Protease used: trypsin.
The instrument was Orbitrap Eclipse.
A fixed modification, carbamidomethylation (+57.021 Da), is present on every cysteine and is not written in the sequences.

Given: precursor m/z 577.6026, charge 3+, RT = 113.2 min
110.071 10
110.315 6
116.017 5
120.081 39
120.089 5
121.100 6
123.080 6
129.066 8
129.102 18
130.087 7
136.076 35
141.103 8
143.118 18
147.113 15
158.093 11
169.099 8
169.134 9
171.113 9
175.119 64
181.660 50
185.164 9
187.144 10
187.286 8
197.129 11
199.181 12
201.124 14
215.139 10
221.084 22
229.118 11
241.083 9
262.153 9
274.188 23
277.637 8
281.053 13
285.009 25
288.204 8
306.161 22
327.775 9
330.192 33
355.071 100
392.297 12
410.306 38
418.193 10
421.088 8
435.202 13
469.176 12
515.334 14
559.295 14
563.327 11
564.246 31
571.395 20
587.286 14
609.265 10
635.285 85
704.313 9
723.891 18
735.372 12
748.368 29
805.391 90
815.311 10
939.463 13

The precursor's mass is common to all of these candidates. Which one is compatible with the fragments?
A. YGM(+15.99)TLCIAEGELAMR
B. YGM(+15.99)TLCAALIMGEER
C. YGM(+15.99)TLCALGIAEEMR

It's C: YGM(+15.99)TLCALGIAEEMR.

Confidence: 99%
Identified fragments: {"175.119": "y(1)", "306.161": "y(2)", "435.202": "y(3)", "564.246": "y(4)", "635.285": "y(5)", "748.368": "y(6)", "805.391": "y(7)", "469.176": "b(4)", "158.093": "y(1)-NH3", "136.076": "imm(Y)"}